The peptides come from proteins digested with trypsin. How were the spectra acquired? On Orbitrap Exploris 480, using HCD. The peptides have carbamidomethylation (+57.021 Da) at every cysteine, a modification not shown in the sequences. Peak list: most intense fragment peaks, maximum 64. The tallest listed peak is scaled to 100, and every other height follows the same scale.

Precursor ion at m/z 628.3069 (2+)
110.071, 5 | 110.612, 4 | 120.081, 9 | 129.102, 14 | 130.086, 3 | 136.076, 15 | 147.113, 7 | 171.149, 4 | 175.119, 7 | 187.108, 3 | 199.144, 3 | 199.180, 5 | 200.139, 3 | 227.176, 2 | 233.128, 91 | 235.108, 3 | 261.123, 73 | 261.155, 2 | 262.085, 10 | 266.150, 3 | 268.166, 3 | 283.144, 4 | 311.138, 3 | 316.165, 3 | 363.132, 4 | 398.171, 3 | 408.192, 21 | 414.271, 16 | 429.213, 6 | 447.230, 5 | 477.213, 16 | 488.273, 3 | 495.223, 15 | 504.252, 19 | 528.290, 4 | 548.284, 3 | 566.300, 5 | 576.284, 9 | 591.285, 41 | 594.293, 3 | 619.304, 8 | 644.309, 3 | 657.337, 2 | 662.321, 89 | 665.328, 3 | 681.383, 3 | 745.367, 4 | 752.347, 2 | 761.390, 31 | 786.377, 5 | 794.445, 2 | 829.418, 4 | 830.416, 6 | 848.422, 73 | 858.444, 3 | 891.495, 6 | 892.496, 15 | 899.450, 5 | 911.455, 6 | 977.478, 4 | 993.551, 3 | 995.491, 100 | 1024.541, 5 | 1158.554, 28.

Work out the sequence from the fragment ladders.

The precursor at m/z 628.3069, charge 2+, has a neutral mass of 1254.599 Da.

y series, C-terminal end first, starting from the mass of water plus a proton (19.018):
y1 175.119: +156.101 = R
y? 447.230: +272.111 = an unread stretch
y? 504.252: +57.022 = G
y? 591.285: +87.033 = S
y? 662.321: +71.036 = A
y? 761.390: +99.069 = V
y? 848.422: +87.032 = S
y? 995.491: +147.069 = F
y? 1158.554: +163.063 = Y
What is left from the last y ion to MH+: 97.05 = P

b ions: N-terminus first, starting mass one proton (1.007):
b2 261.123: +260.116 = a mass that would fit L/I + M(+15.99), or P + Y
b3 408.192: +147.069 = F
b4 495.223: +87.031 = S
b5 594.293: +99.070 = V
b6 665.328: +71.035 = A

The steps fix PYFSVASG[272.111]R, where a mass stands for residues that they leave open.

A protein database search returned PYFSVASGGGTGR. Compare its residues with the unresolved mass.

- GGTG: calculated 272.112, observed 272.111
Its calculated mass is 1254.599 Da, and the precursor gives 1254.599.

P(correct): 0.99
Annotation:
y1: 175.119
y5: 447.230
y6: 504.252
y7: 591.285
y8: 662.321
y9: 761.390
y10: 848.422
y11: 995.491
y12: 1158.554
b2: 261.123
b3: 408.192
b4: 495.223
b5: 594.293
b6: 665.328
y3-NH3: 316.165
y8-H2O: 644.309
y10-H2O: 830.416
y11-H2O: 977.478
b4-H2O: 477.213
b5-H2O: 576.284
a2: 233.128
a5: 566.300
precursor-H2O^2: 619.304
internal SV: 187.108
internal FS: 235.108
internal YF-CO: 283.144
internal YF: 311.138
internal YFS: 398.171
F immonium: 120.081
Y immonium: 136.076